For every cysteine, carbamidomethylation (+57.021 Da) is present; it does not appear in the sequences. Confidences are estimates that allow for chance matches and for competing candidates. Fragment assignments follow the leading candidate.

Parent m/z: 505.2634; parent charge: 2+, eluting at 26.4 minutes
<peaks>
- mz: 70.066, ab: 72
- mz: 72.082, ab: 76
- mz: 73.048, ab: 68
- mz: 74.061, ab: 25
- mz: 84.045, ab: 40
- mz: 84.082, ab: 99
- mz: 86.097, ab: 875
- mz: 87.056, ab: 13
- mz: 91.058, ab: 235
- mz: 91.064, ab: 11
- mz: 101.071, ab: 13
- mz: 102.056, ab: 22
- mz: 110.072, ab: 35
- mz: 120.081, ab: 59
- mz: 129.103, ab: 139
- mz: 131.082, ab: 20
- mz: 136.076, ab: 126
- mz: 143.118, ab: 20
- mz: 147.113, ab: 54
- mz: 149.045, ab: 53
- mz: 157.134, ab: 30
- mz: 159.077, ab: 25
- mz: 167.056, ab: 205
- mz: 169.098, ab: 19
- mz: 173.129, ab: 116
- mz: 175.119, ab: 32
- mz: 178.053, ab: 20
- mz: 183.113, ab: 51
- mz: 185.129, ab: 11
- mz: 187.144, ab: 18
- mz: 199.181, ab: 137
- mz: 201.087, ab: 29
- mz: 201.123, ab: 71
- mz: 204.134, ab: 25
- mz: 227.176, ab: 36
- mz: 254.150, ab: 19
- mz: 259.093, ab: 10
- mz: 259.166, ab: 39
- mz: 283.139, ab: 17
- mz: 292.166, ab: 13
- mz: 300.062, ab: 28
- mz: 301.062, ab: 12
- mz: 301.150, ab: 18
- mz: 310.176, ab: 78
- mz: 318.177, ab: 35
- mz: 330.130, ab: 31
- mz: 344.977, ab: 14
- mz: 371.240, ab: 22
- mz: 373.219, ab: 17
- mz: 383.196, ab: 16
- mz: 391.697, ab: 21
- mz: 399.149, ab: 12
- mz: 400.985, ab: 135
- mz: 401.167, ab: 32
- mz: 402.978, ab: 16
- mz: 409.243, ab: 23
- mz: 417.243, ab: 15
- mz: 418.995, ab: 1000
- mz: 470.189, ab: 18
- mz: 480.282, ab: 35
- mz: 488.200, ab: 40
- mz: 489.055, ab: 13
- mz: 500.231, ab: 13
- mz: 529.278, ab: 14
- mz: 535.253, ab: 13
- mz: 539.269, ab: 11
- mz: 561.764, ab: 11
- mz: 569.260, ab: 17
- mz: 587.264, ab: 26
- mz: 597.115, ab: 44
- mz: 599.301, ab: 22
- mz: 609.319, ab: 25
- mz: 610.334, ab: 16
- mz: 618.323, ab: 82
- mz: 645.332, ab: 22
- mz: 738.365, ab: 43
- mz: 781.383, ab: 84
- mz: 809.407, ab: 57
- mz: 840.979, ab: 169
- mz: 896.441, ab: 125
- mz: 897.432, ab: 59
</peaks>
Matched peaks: 147.11 [y_1 +K], 310.18 [y_2 +Y], 409.24 [y_3 +V], 480.28 [y_4 +A], 609.32 [y_5 +E], 738.37 [y_6 +E], 809.41 [y_7 +A], 896.44 [y_8 +S], 201.12 [b_2 +IS], 129.10 [y_1-H2O], 292.17 [y_2-H2O], 183.11 [b_2-H2O], 254.15 [b_3-H2O], 383.20 [b_4-H2O], 173.13 [a_2], 330.13 [int AEE], 401.17 [int AEEA], 72.08 [V immonium], 84.05 [E-H2O immonium], 84.08 [K-NH3 immonium], 86.10 [L/I immonium], 102.06 [E immonium], 136.08 [Y immonium]
Candidate sequences:
- ISAEEAVYK [almost certain, 99%]
Formula: C45H72N10O16 | Calculated monoisotopic mass: 1008.5128 Da | Precursor error: -0.5 ppm | Intensity explained: 40% | Bonds covered: 8 of 8 | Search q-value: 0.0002 | Protein's organism: Candida albicans | Observed mass: 1008.512 Da
Probably co-isolated: ILYGGSVNGK [z=2] - 204.13 [y_2], 227.18 [b_2], 318.18 [y_3], 417.24 [y_4], 618.32 [y_7], 781.38 [y_8]

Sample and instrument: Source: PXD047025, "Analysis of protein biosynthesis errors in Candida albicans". Biological source: Candida albicans. The study develops mass spectrometry and bioinformatics pipelines to detect low-level amino acid misincorporation across the Candida albicans proteome. It compares a wild-type strain with an engineered strain that misincorporates leucine at high levels at CUG codons. Each lysate was split into 8 gel fractions, and the fractions were reinjected using exclusion lists. Conditions of this sample: strain: T0; genotype: wild type; material: cells; medium: YPD; time: exponential phase (OD 1.0-1.5). The sample was digested using trypsin. Spectra from Q Exactive.